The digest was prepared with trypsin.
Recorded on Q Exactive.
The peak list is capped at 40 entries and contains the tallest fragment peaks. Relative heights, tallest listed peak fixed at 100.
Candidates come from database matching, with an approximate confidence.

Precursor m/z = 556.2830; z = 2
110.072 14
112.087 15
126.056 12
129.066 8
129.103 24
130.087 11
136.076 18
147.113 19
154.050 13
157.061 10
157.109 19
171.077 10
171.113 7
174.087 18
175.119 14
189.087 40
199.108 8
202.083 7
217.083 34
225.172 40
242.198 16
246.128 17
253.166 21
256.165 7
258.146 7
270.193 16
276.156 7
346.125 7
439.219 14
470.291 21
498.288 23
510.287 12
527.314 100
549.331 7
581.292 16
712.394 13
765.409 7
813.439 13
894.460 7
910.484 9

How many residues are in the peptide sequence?
10 residues in total.

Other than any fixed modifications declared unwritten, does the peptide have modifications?
No reportable modification.

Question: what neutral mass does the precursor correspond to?
1110.551 Da. Working: subtract the proton mass 1.00728 from the m/z, then multiply by 2.

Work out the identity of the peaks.
* 147.113 = y1 +K
* 549.331 = y5
* 712.394 = y6 +Y
* 813.439 = y7 +T
* 910.484 = y8 +P
* 202.083 = b2 +NS
* 129.103 = y1-H2O
* 130.087 = y1-NH3
* 174.087 = a2
* 136.076 = Y immonium

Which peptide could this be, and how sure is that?
NSPTYTSLTK
Est. probability: 99%

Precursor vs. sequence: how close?
Referenced to the computed m/z of 556.2851, the error is -3.8 ppm.

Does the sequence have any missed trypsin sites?
No.